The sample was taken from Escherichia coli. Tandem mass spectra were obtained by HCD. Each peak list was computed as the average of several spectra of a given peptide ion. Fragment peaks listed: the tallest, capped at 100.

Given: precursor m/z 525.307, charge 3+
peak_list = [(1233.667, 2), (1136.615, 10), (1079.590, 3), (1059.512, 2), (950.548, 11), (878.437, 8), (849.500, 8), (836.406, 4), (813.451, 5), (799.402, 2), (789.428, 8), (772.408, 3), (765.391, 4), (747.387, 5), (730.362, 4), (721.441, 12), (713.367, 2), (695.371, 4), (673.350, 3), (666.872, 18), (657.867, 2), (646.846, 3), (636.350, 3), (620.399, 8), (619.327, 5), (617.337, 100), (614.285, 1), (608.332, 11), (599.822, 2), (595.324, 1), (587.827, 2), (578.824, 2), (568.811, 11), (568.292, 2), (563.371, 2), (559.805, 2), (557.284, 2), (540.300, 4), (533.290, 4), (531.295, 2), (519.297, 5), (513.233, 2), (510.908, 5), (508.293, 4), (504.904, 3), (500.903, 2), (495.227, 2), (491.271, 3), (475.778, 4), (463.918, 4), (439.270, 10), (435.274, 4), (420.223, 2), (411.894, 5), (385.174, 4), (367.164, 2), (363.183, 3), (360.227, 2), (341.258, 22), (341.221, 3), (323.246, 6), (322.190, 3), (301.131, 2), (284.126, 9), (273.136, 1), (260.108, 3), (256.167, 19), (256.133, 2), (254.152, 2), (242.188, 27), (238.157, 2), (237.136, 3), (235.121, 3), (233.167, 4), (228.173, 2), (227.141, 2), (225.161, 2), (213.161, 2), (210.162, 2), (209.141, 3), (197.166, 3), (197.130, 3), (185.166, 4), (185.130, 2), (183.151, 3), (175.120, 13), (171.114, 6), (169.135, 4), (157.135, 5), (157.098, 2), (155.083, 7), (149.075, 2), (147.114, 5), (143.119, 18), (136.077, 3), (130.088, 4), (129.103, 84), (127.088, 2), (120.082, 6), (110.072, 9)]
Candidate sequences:
- LKVPGETQTGKLFR (confidence 99%)
Calculated monoisotopic mass: 1572.8988 Da
Intensity explained: 49%
Backbone bonds with an ion: 11 of 13
Species: Escherichia coli
Order taken from the database: L1-K2, T9-G10
Explained peaks: y11++ (617.337); b2 (242.188); b3 (341.258); y12++ (666.872); y1 (175.120); y6 (721.441); y11-H2O++ (608.332); y8 (950.548); y10++ (568.811); y10 (1136.615); internal PGE (284.126); y7 (849.500); internal PG (155.083); b3-H2O (323.246); imm. F (120.082); y11+++ (411.894); y3 (435.274); y8++ (475.778); internal VP-CO (169.135); y9++ (540.300); internal PGET (385.174); y2 (322.190); y9 (1079.590); internal VP (197.130); internal PG-CO (127.088); internal PGETQ (513.233); b2-NH3 (225.161); y9-H2O++ (531.295); y11 (1233.667); internal VPG (254.152); y10-H2O++ (559.805); internal KV (228.173); y4 (563.371); y12-H2O++ (657.867); internal PGETQT (614.285)